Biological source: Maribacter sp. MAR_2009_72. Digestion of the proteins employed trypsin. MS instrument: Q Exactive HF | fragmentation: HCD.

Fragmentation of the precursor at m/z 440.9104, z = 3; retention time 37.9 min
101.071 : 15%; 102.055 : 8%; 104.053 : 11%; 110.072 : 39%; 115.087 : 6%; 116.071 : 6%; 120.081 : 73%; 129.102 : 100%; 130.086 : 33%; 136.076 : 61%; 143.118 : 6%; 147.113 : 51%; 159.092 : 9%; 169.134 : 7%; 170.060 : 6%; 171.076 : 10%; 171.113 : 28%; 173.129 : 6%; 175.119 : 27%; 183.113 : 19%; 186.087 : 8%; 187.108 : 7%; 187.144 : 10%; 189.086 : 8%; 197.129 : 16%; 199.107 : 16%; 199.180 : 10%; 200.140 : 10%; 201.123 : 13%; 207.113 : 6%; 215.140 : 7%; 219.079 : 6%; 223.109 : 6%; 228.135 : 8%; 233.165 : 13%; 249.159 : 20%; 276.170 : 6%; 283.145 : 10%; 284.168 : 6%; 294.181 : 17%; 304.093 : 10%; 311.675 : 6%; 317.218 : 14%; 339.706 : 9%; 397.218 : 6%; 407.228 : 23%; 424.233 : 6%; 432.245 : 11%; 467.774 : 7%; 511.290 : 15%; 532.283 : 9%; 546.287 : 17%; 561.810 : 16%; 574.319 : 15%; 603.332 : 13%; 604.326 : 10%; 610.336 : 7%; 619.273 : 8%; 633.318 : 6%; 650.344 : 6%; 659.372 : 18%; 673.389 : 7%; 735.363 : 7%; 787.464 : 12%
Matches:
#1 TPTSFKLNN[Deamidated]GLK	almost certain
Formula: C59H97N15O19 | Theoretical neutral mass: 1319.7085 Da | Cleavages seen: 10 of 11 | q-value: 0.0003 | Residues the ladder does not order: G10-L11
Annotation:
101.071 : 15% <?>; 102.055 : 8% <?>; 104.053 : 11% <?>; 110.072 : 39% <?>; 115.087 : 6% <?>; 116.071 : 6% <?>; 120.081 : 73% <imm F>; 129.102 : 100% <y1-H2O>; 130.086 : 33% <y1-NH3>; 136.076 : 61% <?>; 143.118 : 6% <?>; 147.113 : 51% <y1>; 159.092 : 9% <?>; 169.134 : 7% <?>; 170.060 : 6% <?>; 171.076 : 10% <?>; 171.113 : 28% <a2>; 173.129 : 6% <?>; 175.119 : 27% <?>; 183.113 : 19% <?>; 186.087 : 8% <?>; 187.108 : 7% <?>; 187.144 : 10% <?>; 189.086 : 8% <?>; 197.129 : 16% <?>; 199.107 : 16% <b2>; 199.180 : 10% <?>; 200.140 : 10% <?>; 201.123 : 13% <?>; 207.113 : 6% <?>; 215.140 : 7% <?>; 219.079 : 6% <?>; 223.109 : 6% <?>; 228.135 : 8% <?>; 233.165 : 13% <?>; 249.159 : 20% <?>; 276.170 : 6% <?>; 283.145 : 10% <?>; 284.168 : 6% <?>; 294.181 : 17% <?>; 304.093 : 10% <?>; 311.675 : 6% <?>; 317.218 : 14% <y3>; 339.706 : 9% <?>; 397.218 : 6% <?>; 407.228 : 23% <y11 3+>; 424.233 : 6% <?>; 432.245 : 11% <y4>; 467.774 : 7% <y8 2+>; 511.290 : 15% <y9 2+>; 532.283 : 9% <?>; 546.287 : 17% <y5>; 561.810 : 16% <y10 2+>; 574.319 : 15% <?>; 603.332 : 13% <?>; 604.326 : 10% <?>; 610.336 : 7% <y11 2+>; 619.273 : 8% <?>; 633.318 : 6% <?>; 650.344 : 6% <?>; 659.372 : 18% <y6>; 673.389 : 7% <?>; 735.363 : 7% <?>; 787.464 : 12% <y7>